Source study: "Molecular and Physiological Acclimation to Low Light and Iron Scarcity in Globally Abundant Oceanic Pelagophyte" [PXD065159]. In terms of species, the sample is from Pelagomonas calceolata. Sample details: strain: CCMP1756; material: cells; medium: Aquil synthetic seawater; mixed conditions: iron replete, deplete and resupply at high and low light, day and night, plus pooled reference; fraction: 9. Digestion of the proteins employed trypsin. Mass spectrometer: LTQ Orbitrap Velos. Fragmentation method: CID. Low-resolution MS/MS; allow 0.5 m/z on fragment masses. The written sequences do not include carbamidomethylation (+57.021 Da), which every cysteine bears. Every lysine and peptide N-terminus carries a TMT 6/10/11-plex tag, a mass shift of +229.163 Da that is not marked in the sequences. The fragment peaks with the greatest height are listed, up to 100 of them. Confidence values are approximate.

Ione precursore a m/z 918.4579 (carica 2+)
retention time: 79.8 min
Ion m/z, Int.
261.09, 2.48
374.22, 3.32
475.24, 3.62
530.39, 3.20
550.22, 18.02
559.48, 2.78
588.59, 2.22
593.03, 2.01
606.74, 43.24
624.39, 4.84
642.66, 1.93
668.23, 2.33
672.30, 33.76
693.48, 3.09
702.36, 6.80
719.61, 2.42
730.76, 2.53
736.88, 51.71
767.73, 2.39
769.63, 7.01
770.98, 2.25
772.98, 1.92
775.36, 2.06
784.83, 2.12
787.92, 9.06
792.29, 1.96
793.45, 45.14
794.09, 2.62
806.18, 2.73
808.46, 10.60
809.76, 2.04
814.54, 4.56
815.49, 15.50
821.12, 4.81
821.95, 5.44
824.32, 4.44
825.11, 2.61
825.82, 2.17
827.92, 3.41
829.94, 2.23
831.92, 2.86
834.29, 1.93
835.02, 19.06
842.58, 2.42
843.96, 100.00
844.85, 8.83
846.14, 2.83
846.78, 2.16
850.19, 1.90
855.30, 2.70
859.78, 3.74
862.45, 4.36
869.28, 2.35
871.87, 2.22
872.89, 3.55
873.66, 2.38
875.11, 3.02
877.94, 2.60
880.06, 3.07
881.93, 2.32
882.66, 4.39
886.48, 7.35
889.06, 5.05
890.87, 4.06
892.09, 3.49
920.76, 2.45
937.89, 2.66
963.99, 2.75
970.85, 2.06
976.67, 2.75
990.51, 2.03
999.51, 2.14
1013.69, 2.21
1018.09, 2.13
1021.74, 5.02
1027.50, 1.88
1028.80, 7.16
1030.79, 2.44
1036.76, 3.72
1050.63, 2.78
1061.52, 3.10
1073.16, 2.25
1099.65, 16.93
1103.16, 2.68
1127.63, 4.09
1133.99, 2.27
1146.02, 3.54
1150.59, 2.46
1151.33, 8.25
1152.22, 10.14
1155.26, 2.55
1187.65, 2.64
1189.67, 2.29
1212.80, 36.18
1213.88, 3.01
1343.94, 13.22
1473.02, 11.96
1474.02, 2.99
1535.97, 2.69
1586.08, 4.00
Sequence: ANDGDIVNAIMELTM (almost certain)
Molecular formula: C74[13C]4H131N18[15N]O27S2
Explained intensity: 21%
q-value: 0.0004
Protein match: NAC-A/B domain-containing protein (PCAL00307_LOCUS13671, A0A7S3ZZ93)
Location: 185-199
Organism: Pelagomonas calceolata
Residues the ladder does not order: N2-D3, G4-D5, V7-N8, T14-M15
Fragment assignments: b10 at 1212.80 | b9 at 1099.65 | b6 at 815.49 | b11 at 1343.94 | b12 at 1473.02 | y7 at 808.46 | b8 at 1028.80 | b5 at 702.36 | y9 at 1021.74 | y5 at 624.39 | b13 at 1586.08 | y4-H2O at 475.24 | b3 at 530.39 | b10 13C at 1213.88 | b12 13C at 1474.02 | a4 at 559.48 | y14 at 1535.97